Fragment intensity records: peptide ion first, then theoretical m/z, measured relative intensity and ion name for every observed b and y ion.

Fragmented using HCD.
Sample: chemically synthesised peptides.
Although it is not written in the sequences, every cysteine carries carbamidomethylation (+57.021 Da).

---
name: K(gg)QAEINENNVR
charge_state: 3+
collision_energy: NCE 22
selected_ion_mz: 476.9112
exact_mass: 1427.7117
productMz: [175.1190, 221.6241, 251.6402, 274.1874, 286.1454, 316.1616, 342.6874, 371.2037, 373.1830, 388.2303, 399.7089, 429.7250, 442.2408, 502.2732, 521.2516, 529.7649, 571.2834, 578.2731, 631.3158, 684.3675, 745.3588, 798.4105, 858.4428, 927.4531]
h: [13, 3, 4, 9, 9, 5, 6, 17, 20, 29, 14, 8, 12, 65, 6, 4, 100, 4, 64, 55, 45, 21, 6, 4]
label: ["y1", "b3++", "y4++", "y2", "b4++", "y5++", "b5++", "b2", "y6++", "y3", "b6++", "y7++", "b3", "y4", "b8++", "y9++", "b4", "b9++", "y5", "b5", "y6", "b6", "y7", "b7"]

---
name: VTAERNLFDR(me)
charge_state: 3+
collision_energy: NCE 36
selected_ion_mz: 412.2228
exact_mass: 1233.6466
productMz: [189.1346, 201.1234, 226.1186, 304.1616, 417.7327, 451.2299, 482.2540, 517.7725, 564.3140, 568.2964, 678.3569]
h: [100, 18, 2, 10, 20, 21, 10, 63, 12, 79, 18]
label: ["y1", "b2", "y3++", "y2", "y6++", "y3", "y7++", "y8++", "y4", "y9++", "y5"]

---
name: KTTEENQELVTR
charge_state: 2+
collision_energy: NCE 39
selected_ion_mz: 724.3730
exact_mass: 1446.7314
productMz: [175.1190, 230.1499, 276.1666, 331.1976, 375.2350, 460.2402, 488.3191, 589.2828, 617.3617, 745.4203, 831.3843, 859.4632, 960.4269, 988.5058, 1073.5110, 1117.5483, 1218.5961, 1319.6438]
h: [53, 15, 32, 3, 30, 2, 53, 3, 32, 32, 3, 65, 5, 65, 3, 45, 100, 78]
label: ["y1", "b2", "y2", "b3", "y3", "b4", "y4", "b5", "y5", "y6", "b7", "y7", "b8", "y8", "b9", "y9", "y10", "y11"]

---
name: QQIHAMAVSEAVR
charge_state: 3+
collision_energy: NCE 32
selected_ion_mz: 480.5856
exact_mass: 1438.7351
productMz: [175.1190, 274.1874, 281.1532, 289.6559, 345.2245, 390.6947, 474.2671, 507.2674, 535.7742, 561.2991, 578.3045, 660.3675, 709.3450, 731.4046, 780.3821, 862.4451, 933.4822]
h: [19, 3, 3, 4, 20, 2, 17, 4, 3, 100, 4, 24, 3, 26, 7, 14, 9]
label: ["y1", "y2", "y5++", "b5++", "y3", "b7++", "y4", "b4", "y10++", "y5", "b5", "y6", "b6", "y7", "b7", "y8", "y9"]

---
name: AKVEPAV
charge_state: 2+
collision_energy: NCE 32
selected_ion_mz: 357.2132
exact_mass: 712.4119
productMz: [118.0863, 189.1234, 200.1394, 214.6288, 263.1552, 286.1761, 299.2078, 428.2504, 525.3031, 596.3402, 642.3821]
h: [100, 19, 29, 9, 13, 23, 18, 77, 24, 14, 2]
label: ["y1", "y2", "b2", "b4++", "b5++", "y3", "b3", "b4", "b5", "b6", "y6"]

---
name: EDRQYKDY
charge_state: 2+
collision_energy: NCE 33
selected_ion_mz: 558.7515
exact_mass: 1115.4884
productMz: [182.0812, 297.1081, 401.1779, 410.7010, 425.2031, 436.7167, 468.2145, 494.2302, 529.2365, 692.2998, 820.3948, 872.4261, 935.4218]
h: [27, 35, 14, 7, 14, 12, 100, 7, 24, 51, 57, 2, 16]
label: ["y1", "y2", "b3", "b6++", "y3", "y6++", "b7++", "y7++", "b4", "b5", "b6", "y6", "b7"]

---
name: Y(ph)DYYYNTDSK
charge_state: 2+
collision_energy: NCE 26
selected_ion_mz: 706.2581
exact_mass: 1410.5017
productMz: [147.1128, 234.1448, 349.1718, 359.0639, 450.2195, 522.1272, 527.2298, 564.2624, 685.1906, 727.3257, 848.2538, 890.3890, 1053.4524, 1168.4794]
h: [3, 14, 9, 27, 15, 35, 7, 41, 12, 100, 4, 72, 36, 7]
label: ["y1", "y2", "y3", "b2", "y4", "b3", "y8++", "y5", "b4", "y6", "b5", "y7", "y8", "y9"]

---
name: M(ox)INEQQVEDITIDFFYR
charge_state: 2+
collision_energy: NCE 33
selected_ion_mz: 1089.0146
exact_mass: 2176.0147
productMz: [175.1190, 261.1267, 338.1823, 375.1697, 485.2507, 504.2122, 632.3191, 747.3461, 760.3294, 859.3978, 860.4301, 958.9549, 961.4778, 988.4404, 1074.5619, 1103.4674, 1189.5887, 1318.6313, 1417.6998, 1545.7584, 1673.8170, 1916.9025]
h: [18, 48, 21, 42, 37, 40, 85, 61, 15, 12, 28, 2, 92, 3, 48, 3, 44, 100, 62, 32, 12, 3]
label: ["y1", "b2", "y2", "b3", "y3", "b4", "y4", "y5", "b6", "b7", "y6", "y15++", "y7", "b8", "y8", "b9", "y9", "y10", "y11", "y12", "y13", "y15"]

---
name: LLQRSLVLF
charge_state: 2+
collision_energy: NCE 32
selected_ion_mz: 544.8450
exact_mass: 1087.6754
productMz: [166.0863, 227.1754, 279.1703, 356.2292, 405.7634, 511.3351, 598.3671, 711.4512, 734.4559, 810.5196, 862.5145, 923.6036, 975.5986]
h: [31, 3, 24, 5, 2, 3, 5, 28, 2, 100, 14, 28, 3]
label: ["y1", "b2", "y2", "b6++", "b7++", "b4", "b5", "b6", "y6", "b7", "y7", "b8", "y8"]

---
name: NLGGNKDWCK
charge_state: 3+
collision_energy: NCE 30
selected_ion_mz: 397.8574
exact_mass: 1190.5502
productMz: [147.1128, 228.1343, 307.1435, 342.1772, 368.6760, 425.6974, 454.2082, 482.7189, 493.2228, 523.2296, 539.2609, 608.2497, 736.3447, 850.3876, 907.4091, 964.4305]
h: [59, 7, 91, 5, 3, 13, 35, 92, 71, 3, 16, 100, 8, 17, 6, 15]
label: ["y1", "b2", "y2", "b4", "y5++", "y6++", "y7++", "y8++", "y3", "b9++", "y9++", "y4", "y5", "y6", "y7", "y8"]

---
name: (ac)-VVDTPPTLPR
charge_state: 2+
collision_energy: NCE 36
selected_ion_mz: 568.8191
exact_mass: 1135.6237
productMz: [175.1190, 241.1547, 272.1717, 292.1818, 340.7081, 356.1816, 385.2558, 391.2320, 457.2293, 486.3035, 583.3562, 680.4090, 781.4567, 896.4836, 995.5520]
h: [24, 15, 16, 16, 46, 12, 5, 4, 4, 7, 52, 100, 30, 31, 4]
label: ["y1", "b2", "y2", "y5++", "y6++", "b3", "y3", "y7++", "b4", "y4", "y5", "y6", "y7", "y8", "y9"]

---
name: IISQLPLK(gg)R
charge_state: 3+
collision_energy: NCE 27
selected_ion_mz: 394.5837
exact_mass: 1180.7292
productMz: [175.1190, 227.1754, 314.2005, 370.7425, 417.2568, 442.2660, 478.2878, 530.3409, 534.8298, 555.3501, 627.3937, 740.4777, 868.5363, 955.5684]
h: [5, 17, 27, 5, 12, 10, 3, 12, 1, 3, 100, 18, 1, 2]
label: ["y1", "b2", "y4++", "y5++", "y2", "b4", "y7++", "y3", "y8++", "b5", "y4", "y5", "y6", "y7"]

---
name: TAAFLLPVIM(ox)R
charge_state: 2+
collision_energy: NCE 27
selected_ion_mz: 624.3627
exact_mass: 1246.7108
productMz: [173.0921, 244.1292, 316.1834, 322.1544, 372.7255, 391.1976, 435.2384, 504.2816, 534.3068, 617.3657, 631.3596, 744.4437, 857.5277, 1004.5961, 1075.6333]
h: [18, 27, 3, 1, 2, 13, 2, 17, 1, 8, 100, 37, 23, 9, 6]
label: ["b2", "b3", "y5++", "y2", "y6++", "b4", "y3", "b5", "y4", "b6", "y5", "y6", "y7", "y8", "y9"]

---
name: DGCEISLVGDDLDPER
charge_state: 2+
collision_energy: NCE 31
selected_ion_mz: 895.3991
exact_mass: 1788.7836
productMz: [173.0557, 175.1190, 333.0863, 401.2143, 462.1289, 575.2130, 629.3253, 662.2450, 744.3522, 775.3291, 859.3792, 916.4007, 1015.4691, 1128.5531, 1215.5852, 1328.6692, 1457.7118]
h: [2, 15, 22, 100, 32, 8, 11, 6, 13, 3, 7, 61, 33, 14, 43, 9, 2]
label: ["b2", "y1", "b3", "y3", "b4", "b5", "y5", "b6", "y6", "b7", "y7", "y8", "y9", "y10", "y11", "y12", "y13"]